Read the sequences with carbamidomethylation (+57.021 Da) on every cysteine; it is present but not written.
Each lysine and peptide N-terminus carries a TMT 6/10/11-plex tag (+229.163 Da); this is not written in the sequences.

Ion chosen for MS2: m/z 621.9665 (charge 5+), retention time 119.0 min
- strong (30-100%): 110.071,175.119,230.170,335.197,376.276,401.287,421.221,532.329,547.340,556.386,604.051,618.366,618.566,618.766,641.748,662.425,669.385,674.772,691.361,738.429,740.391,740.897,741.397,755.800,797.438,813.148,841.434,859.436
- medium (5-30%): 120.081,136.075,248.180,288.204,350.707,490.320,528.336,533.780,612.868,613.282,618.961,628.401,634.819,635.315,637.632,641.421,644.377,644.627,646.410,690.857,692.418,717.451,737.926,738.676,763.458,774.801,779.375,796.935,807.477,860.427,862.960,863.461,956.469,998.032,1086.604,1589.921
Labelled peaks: 110.071 Imm-H; 175.119 y1; 230.170 tag ion; 288.204 y2; 335.197 y5++; 401.287 y3; 421.221 y7++; 528.336 b3; 532.329 y4; 556.386 b6++; 604.051 b10+++; 618.366 prec-H2O^5; 618.566 prec-NH3^5; 618.766 prec-NH3^5 M+1; 618.961 prec-NH3^5 M+2; 641.421 b4; 641.748 b11+++; 662.425 b8++; 669.385 y5; 674.772 b12+++; 717.451 b13+++; 755.800 b14+++; 774.801 b15+++; 813.148 b16+++; 841.434 y7; 956.469 y8; 998.032 y15++
Rank 1: IANLLKPDKEIVQDGDHMIIR
Posterior probability: 99%
Other candidates: nothing close
Formula: C130[13C]12H240N33[15N]3O38S | Precursor mass error: -0.9 ppm | Matched intensity: 56% | Cleavages seen: 15 of 20 | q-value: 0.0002 | Order taken from the database: I1-N3, L5-K6, P7-D8, K9-E10

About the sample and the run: The sample was prepared from Felis catus. Recorded for this sample: material: kidney medulla. Enzyme: trypsin. Spectrometer: Orbitrap Fusion Lumos.